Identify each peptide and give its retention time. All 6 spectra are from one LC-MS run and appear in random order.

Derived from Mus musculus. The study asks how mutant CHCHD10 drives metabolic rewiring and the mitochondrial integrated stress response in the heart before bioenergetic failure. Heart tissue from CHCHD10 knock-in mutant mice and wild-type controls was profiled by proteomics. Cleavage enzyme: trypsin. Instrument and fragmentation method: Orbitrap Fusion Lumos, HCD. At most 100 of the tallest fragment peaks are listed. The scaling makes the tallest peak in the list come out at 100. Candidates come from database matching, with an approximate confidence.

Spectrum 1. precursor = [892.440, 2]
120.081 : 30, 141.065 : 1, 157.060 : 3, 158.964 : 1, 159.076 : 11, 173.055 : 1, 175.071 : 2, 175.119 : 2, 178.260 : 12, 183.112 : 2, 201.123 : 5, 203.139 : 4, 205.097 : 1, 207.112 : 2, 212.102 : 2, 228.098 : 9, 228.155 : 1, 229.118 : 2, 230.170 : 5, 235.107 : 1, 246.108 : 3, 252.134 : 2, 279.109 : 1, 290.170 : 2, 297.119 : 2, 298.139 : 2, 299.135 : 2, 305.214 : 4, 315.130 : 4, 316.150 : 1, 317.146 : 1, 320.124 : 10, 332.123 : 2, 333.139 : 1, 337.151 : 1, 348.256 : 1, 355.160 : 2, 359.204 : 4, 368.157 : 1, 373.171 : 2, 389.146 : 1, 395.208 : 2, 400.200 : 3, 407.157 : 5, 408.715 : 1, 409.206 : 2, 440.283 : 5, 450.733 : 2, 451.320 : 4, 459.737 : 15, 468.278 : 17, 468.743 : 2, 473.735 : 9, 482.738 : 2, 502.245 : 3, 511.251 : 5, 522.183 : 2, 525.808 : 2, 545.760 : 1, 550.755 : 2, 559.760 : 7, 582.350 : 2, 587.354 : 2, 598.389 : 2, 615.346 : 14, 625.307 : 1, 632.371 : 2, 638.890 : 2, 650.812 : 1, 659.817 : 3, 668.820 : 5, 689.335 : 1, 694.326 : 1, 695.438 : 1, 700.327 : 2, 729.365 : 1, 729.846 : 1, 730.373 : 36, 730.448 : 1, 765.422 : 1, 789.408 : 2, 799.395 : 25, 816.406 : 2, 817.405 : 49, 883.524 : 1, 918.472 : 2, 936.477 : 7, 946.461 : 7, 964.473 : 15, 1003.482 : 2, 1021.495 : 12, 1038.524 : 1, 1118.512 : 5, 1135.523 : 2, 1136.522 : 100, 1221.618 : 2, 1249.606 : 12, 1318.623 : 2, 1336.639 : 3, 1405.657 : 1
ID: (+304.21)-YFDSFGDLSSASAI
Probability: 99%
Fragment assignments: 1136.52 b7, 817.41 b4, 730.37 b3, 120.08 imm F, 799.40 b4-H2O, 468.28 b1, 964.47 b5, 615.35 b2, 1021.50 b6, 1249.61 b8, 159.08 internal SA, 320.12 internal FGD, 228.10 internal SSA-H2O, 936.48 a5, 946.46 b5-H2O, 201.12 internal LS, 407.16 internal DSFG, 1118.51 b7-H2O, 440.28 a1, 203.14 y2, 305.21 intact tag, 1336.64 b9, 246.11 internal SSA, 157.06 internal SS-H2O, 298.14 internal DLS-H2O, 1318.62 b9-H2O, 175.07 internal SS, 207.11 internal SF-CO, 373.17 internal GDLS, 1221.62 a8, 183.11 internal LS-H2O, 1003.48 b6-H2O, 229.12 internal DL, 587.35 a2, 290.17 y3, 789.41 a4, 235.11 internal SF, 1405.66 b10-H2O, 316.15 internal DLS, 205.10 internal FG, 173.06 internal GD, 141.07 internal SA-H2O, 317.15 internal SASA, 333.14 internal SSAS
tR = 97.5 min

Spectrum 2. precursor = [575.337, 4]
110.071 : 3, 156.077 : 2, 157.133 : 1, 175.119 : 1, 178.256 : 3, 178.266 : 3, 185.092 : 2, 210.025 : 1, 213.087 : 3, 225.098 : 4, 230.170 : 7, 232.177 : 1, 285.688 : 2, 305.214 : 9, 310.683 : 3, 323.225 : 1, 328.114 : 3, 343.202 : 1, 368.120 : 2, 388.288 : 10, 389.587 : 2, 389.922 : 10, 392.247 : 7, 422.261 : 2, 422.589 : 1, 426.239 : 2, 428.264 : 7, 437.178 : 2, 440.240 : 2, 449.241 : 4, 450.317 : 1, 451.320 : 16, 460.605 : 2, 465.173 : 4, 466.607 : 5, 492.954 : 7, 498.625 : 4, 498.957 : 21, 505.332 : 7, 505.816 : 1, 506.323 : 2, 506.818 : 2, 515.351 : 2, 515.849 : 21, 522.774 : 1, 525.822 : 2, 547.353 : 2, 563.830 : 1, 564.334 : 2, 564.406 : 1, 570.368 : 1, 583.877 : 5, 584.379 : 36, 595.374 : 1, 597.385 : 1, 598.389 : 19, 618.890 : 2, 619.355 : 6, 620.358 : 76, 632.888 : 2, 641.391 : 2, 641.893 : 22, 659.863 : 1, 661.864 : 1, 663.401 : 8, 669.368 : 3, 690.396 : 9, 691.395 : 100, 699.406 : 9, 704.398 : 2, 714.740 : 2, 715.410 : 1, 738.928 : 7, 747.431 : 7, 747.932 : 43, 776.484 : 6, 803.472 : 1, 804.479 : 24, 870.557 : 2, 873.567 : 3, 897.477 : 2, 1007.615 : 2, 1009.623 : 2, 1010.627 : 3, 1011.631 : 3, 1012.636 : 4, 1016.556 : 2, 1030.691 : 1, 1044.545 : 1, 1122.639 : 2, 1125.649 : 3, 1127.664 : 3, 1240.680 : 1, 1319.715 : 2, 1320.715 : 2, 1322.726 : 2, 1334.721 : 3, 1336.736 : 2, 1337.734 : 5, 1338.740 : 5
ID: (+304.21)-SLDAIPDN(+0.98)HK(+304.21)FK(+304.21)
Probability: 99%
Fragment assignments: 691.40 b4, 620.36 b3, 747.93 y7 2+, 584.38 y4 2+, 804.48 b5, 641.89 y5 2+, 515.85 y3 2+, 498.96 y7 3+, 598.39 y2, 451.32 y1, 389.92 y4 3+, 305.21 intact tag, 690.40 y6-H2O 2+, 699.41 y6 2+, 663.40 a4, 505.33 b2, 428.26 y5 3+, 738.93 y7-H2O 2+, 392.25 b1, 776.48 a5, 466.61 y6 3+, 465.17 internal PDN(+0.98)H, 110.07 imm H, 213.09 internal PD, 328.11 internal PDN(+0.98), 185.09 internal PD-CO, 1016.56 b7, 368.12 internal DN(+0.98)H, 897.48 internal PDN(+0.98)HK(+304.21), 1044.55 internal PDN(+0.98)HK(+304.21)F, 570.37 internal HK(+304.21), 1030.69 y3
tR = 51.3 min

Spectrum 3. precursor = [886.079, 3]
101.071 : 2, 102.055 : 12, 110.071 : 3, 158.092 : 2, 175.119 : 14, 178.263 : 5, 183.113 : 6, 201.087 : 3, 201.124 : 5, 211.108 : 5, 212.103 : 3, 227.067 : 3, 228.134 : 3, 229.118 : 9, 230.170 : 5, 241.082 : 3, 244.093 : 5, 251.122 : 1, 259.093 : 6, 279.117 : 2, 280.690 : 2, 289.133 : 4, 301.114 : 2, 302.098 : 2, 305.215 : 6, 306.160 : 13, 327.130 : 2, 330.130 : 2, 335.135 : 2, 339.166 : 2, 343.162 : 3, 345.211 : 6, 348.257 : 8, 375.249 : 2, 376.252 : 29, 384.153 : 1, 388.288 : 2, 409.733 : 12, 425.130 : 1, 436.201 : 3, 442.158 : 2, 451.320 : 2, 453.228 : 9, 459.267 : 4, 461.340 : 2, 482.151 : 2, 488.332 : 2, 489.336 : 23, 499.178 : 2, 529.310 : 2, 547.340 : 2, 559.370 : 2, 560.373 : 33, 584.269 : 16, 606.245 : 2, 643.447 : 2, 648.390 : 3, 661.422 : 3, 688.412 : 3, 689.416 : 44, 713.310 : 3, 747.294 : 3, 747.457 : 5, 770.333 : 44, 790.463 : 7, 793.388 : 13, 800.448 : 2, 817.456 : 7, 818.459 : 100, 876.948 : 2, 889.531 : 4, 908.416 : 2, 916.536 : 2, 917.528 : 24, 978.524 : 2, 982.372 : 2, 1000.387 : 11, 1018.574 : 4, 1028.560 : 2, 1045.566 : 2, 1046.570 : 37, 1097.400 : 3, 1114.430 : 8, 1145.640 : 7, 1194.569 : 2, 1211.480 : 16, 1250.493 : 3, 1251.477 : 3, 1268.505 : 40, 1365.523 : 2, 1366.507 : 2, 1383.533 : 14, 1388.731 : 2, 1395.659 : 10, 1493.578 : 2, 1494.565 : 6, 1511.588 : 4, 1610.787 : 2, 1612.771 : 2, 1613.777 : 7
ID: (+304.21)-ALAEEVEVQDGPNDDGEMFMR
Probability: 99%
Fragment assignments: 818.46 b5, 770.33 y6, 689.42 b4, 1268.51 y11, 1046.57 b7, 560.37 b3, 376.25 b1, 917.53 b6, 489.34 b2, 584.27 y4, 1211.48 y10, 1383.53 y12, 175.12 y1, 306.16 y2, 102.06 imm E, 1000.39 y8, 453.23 y3, 229.12 internal EV, 1114.43 y9, 348.26 a1, 790.46 a5, 1145.64 b8, 259.09 internal EE, 1494.57 y13-NH3, 305.22 intact tag, 201.12 internal EV-CO, 211.11 internal EV-H2O, 244.09 internal QD, 1511.59 y13, 289.13 y2-NH3, 889.53 a6, 1018.57 a7, 1251.48 y11-NH3, 228.13 internal VQ, 1097.40 y9-NH3, 212.10 internal PN, 201.09 internal AE, 241.08 internal EE-H2O, 747.29 y13-H2O 2+, 1250.49 y11-H2O, 343.16 internal VQD, 436.20 y3-NH3, 661.42 a4, 713.31 y5, 606.25 y10 2+, 327.13 internal PND, 499.18 internal PNDDG, 1493.58 y13-H2O, 301.11 internal QDG, 800.45 b5-H2O, 1028.56 b7-H2O, 1366.51 y12-NH3, 1365.52 y12-H2O, 1388.73 b10, 279.12 internal MF, 442.16 internal PNDD, 461.34 a2, 158.09 y1-NH3, 982.37 y8-H2O, 330.13 internal AEE, 101.07 imm Q, 302.10 internal DGE, 251.12 internal MF-CO, 384.15 internal DGPN
tR = 72.5 min

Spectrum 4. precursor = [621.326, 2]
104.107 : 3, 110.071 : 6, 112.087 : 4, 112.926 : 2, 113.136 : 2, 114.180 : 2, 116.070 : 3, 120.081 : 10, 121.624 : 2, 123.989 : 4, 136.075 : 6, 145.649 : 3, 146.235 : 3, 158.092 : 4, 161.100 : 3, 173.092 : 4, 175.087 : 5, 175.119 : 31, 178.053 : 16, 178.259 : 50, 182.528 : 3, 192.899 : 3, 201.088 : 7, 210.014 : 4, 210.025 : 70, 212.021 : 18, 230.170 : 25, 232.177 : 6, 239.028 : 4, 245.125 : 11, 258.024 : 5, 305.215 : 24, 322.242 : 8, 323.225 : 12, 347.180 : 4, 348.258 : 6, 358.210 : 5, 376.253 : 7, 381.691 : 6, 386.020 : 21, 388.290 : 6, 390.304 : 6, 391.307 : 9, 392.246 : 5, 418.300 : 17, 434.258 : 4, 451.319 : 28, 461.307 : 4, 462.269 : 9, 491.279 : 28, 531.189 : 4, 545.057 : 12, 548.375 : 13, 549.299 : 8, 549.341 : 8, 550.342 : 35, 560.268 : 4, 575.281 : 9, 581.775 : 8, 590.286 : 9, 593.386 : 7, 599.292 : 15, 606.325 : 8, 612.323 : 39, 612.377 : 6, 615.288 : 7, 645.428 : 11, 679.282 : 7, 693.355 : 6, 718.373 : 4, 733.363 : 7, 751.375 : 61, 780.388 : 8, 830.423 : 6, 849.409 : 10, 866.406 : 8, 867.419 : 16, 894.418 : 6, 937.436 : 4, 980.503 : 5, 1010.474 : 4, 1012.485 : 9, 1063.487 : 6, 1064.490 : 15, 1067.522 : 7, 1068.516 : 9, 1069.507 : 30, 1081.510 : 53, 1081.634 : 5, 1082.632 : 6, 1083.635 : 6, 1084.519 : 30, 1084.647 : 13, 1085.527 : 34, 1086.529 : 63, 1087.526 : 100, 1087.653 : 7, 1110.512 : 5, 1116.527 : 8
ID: (+304.21)-ADW(+15.99)SSLSR
Probability: 90%
Fragment assignments: 751.38 y6, 612.32 precursor-H2O 2+, 175.12 y1, 491.28 b2, 305.22 intact tag, 867.42 b5, 245.13 y2-NH3, 849.41 b5-H2O, 462.27 y4, 549.30 y5, 780.39 b4, 866.41 y7, 733.36 y6-H2O, 376.25 b1, 348.26 a1, 693.36 b3, 980.50 b6, 358.21 y3-NH3, 112.09 imm R-NH3, 158.09 y1-NH3
tR = 33.8 min

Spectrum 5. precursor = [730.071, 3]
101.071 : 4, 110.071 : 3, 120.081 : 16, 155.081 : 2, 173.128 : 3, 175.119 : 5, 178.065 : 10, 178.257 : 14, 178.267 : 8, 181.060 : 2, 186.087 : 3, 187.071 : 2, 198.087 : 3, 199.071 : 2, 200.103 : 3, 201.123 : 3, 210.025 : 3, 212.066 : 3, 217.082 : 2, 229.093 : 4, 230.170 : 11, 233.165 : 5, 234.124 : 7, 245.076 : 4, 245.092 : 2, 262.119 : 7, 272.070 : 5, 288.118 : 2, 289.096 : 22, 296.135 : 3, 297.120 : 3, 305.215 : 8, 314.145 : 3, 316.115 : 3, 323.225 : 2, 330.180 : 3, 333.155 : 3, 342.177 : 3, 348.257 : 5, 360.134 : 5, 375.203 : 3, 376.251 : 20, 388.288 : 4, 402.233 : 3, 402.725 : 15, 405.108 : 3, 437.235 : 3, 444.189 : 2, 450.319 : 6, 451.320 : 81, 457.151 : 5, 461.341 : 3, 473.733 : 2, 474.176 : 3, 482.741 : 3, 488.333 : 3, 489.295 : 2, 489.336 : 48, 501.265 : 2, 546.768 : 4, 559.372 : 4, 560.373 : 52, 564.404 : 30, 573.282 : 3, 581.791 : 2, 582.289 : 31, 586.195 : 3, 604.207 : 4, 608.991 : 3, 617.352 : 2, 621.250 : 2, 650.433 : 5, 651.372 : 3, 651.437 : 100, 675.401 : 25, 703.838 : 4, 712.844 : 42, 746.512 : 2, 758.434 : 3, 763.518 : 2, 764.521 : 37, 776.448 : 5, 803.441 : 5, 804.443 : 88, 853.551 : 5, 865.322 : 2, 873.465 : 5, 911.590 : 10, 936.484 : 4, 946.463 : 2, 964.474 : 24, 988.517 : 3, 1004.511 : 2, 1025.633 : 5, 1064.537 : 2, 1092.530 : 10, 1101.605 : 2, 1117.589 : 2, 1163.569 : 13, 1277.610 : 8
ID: (+304.21)-AIAN(+0.98)EC(+57.02)QANFISIK(+304.21)
Probability: 99%
Fragment assignments: 651.44 y3, 804.44 b5, 451.32 y1, 560.37 b3, 489.34 b2, 764.52 y4, 564.40 y2, 675.40 b4, 964.47 b6, 289.10 internal C(+57.02)Q, 376.25 b1, 120.08 imm F, 1163.57 b8, 911.59 y5, 1092.53 b7, 305.22 intact tag, 1277.61 b9, 262.12 internal NF, 234.12 internal NF-CO, 776.45 a5, 1025.63 y6, 348.26 a1, 360.13 internal C(+57.02)QA, 245.08 internal N(+0.98)E, 936.48 a6, 101.07 imm Q, 314.15 internal QAN, 333.16 internal ANF, 186.09 internal AN, 474.18 internal C(+57.02)QAN, 173.13 internal IS-CO, 405.11 internal N(+0.98)EC(+57.02), 375.20 internal NFI, 461.34 a2, 316.12 internal AN(+0.98)E, 200.10 internal QA, 201.12 internal IS, 187.07 internal AN(+0.98), 946.46 b6-H2O, 1064.54 a7, 746.51 y4-H2O, 217.08 internal N(+0.98)E-CO
tR = 69.2 min

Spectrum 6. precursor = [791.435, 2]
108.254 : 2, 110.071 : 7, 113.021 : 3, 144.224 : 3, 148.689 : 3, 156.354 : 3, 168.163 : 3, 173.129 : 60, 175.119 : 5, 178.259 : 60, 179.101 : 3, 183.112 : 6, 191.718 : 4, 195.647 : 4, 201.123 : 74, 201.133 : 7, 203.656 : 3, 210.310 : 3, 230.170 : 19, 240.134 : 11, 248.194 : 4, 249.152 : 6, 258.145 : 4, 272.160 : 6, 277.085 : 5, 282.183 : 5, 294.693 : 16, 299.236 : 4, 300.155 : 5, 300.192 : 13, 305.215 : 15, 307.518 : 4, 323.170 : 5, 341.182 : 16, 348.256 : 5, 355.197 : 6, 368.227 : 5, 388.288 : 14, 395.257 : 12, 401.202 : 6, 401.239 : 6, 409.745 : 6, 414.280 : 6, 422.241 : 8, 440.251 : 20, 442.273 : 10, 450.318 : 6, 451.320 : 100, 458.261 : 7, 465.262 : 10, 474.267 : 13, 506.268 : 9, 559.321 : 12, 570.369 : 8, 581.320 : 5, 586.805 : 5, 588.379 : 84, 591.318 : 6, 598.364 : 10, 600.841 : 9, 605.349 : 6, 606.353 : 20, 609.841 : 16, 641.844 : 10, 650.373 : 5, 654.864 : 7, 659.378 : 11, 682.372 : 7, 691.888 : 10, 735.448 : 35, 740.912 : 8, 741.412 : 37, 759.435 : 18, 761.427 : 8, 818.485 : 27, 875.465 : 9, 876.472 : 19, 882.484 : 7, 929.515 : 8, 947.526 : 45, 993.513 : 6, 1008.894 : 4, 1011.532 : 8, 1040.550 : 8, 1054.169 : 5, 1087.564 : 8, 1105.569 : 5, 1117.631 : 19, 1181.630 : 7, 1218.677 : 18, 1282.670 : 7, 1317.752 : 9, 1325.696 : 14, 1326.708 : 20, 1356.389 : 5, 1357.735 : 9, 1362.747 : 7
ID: TVVTGIEM(+15.99)FHK(+304.21)
Probability: 99%
Fragment assignments: 451.32 y1, 588.38 y2, 201.12 b2, 173.13 a2, 947.53 y5-CH4SO, 735.45 y3, 818.49 y4-CH4SO, 440.25 b5-H2O, 1117.63 y7-CH4SO, 759.44 precursor-CH4SO 2+, 1218.68 y8-CH4SO, 609.84 y8-CH4SO 2+, 305.22 intact tag, 474.27 y5-CH4SO 2+, 300.19 b3, 559.32 y7-CH4SO 2+, 240.13 internal VTG-H2O, 641.84 y8 2+, 506.27 y5 2+, 1317.75 y9-CH4SO, 570.37 y2-H2O, 740.91 y10 2+, 1011.53 y5, 682.37 b7-H2O, 110.07 imm H, 882.48 y4, 458.26 b5, 1181.63 y7, 1282.67 y8, 401.24 b4, 591.32 y7 2+, 401.20 internal TGIE, 272.16 internal TGI, 993.51 y5-H2O, 183.11 b2-H2O, 282.18 b3-H2O, 300.16 internal GIE, 258.15 internal VTG
tR = 45.3 min